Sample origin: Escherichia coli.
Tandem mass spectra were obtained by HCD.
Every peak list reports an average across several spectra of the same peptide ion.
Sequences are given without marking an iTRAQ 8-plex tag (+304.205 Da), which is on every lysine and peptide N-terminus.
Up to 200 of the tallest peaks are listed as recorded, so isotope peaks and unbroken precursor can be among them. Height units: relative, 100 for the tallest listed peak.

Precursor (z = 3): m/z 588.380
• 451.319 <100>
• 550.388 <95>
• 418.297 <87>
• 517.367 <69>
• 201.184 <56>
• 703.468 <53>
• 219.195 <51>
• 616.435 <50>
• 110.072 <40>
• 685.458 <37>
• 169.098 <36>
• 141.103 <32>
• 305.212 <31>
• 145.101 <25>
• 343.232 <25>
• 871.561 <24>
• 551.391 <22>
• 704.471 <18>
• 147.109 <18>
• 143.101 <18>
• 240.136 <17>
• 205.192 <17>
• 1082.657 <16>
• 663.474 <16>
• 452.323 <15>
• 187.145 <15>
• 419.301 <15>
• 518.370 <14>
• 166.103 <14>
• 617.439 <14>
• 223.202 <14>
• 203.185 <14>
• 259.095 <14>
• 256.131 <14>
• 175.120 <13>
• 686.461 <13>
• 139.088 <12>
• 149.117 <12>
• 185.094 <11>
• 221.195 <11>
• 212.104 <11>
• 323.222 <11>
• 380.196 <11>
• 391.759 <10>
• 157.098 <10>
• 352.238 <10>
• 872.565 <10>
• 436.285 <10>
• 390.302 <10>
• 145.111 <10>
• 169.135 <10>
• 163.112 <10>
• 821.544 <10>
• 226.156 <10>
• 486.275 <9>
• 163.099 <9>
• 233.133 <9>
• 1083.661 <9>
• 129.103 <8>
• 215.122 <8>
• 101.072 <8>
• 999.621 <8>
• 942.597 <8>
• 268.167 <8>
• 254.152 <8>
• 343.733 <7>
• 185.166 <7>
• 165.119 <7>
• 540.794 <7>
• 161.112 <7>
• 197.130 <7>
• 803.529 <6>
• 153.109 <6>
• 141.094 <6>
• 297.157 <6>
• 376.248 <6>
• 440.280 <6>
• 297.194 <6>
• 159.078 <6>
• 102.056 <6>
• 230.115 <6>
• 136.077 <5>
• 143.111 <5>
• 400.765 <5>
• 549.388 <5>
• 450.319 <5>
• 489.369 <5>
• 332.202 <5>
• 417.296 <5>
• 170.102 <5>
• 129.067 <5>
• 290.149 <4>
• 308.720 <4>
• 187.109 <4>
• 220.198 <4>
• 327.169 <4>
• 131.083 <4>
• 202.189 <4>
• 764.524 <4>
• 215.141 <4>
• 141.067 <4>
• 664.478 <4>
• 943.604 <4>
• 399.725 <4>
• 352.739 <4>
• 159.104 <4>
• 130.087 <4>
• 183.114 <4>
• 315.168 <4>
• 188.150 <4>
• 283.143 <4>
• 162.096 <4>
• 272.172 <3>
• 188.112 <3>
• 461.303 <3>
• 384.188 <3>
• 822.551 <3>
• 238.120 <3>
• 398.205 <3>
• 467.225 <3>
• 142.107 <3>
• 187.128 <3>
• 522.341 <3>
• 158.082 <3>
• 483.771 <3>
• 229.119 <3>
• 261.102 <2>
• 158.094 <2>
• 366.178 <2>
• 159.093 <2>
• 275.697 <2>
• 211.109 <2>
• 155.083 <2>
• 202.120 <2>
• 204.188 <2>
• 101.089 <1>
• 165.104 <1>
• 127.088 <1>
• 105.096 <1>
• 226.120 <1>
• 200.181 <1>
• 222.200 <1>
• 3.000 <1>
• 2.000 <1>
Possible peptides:
1. IVVSPAAGTIVK (very strong)
Modifications: only the fixed ones
Molecular formula: C67[13C]14H143N19[15N]2O21
Theoretical neutral mass: 1762.1178 Da
Explained intensity: 58%
Backbone bonds with an ion: 10 of 11
Annotation: y1 at 451.32, y2 at 550.39, y2²⁺ at 275.70, y3 at 663.47, y4 at 764.52, y5 at 821.54, b1 at 418.30, b2 at 517.37, b3 at 616.44, b4 at 703.47, b6 at 871.56, b7 at 942.60, b8 at 999.62, y5-H2O at 803.53, b4-H2O at 685.46, b9-H2O at 1082.66, a1 at 390.30, a2 at 489.37, internal-AG-CO at 101.07, internal-AG at 129.07, internal-GT-CO at 131.08, internal-GT-H2O at 141.07, internal-PA-CO at 141.10, internal-SP-CO at 157.10, internal-GT at 159.08, internal-PA at 169.10, internal-SP at 185.09, internal-VS at 187.11, internal-TI-CO at 187.15, internal-TI-H2O at 197.13, internal-AGT-H2O at 212.10, internal-TI at 215.14, internal-AGT at 230.12, internal-SPA-H2O at 238.12, internal-PAA at 240.14, internal-SPA at 256.13, internal-PAAG at 297.16, internal-SPAA at 327.17, internal-PAAGT at 398.21, intact tag at 305.21, internal-PA-CO isotope at 142.11, internal-PA isotope at 170.10, internal-TI-CO isotope at 188.15, b1 isotope at 419.30, y1 isotope at 452.32, b2 isotope at 518.37, y2 isotope at 551.39, b3 isotope at 617.44, y3 isotope at 664.48, b4-H2O isotope at 686.46, b4 isotope at 704.47, y5 isotope at 822.55, b6 isotope at 872.57, b7 isotope at 943.60, b9-H2O isotope at 1083.66